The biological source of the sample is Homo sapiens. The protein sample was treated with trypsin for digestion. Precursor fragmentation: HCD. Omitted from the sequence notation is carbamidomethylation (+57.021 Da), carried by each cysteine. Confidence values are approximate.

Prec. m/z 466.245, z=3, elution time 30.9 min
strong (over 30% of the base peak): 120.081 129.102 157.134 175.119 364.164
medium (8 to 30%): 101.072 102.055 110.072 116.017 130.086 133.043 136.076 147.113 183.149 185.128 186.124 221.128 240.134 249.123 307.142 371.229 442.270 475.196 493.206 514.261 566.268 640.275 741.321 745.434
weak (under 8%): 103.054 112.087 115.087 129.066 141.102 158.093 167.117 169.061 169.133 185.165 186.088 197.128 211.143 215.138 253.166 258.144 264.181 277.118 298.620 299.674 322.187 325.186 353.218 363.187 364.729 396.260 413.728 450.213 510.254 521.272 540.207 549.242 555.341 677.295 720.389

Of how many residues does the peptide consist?
Number of residues: 12.

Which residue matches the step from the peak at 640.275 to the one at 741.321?
Spacing 101.046 -> threonine (T), residue mass 101.048.

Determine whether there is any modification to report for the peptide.
None to report.

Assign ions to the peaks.
102.055 is imm E, 120.081 is imm F, 129.102 is y1-H2O, 130.086 is y1-NH3, 133.043 is imm C(cam), 147.113 is y1, 157.134 is a2, 167.117 is b2-H2O, 185.128 is b2, 307.142 is y2, 353.218 is int LKE-H2O, 364.164 is y3, 371.229 is int LKE, 442.270 is b4, 475.196 is y4-H2O, 493.206 is y4, 640.275 is y5, 741.321 is y6

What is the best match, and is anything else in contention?
ALKEITTFEGCK
Estimated probability: 99%
Alternative assignments: nothing close

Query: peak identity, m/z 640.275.
m/z 640.275 is labelled y5, which refers to the last 5 residues (FEGCK), charge 1+.

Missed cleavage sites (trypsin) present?
Total missed: 1 (after K3).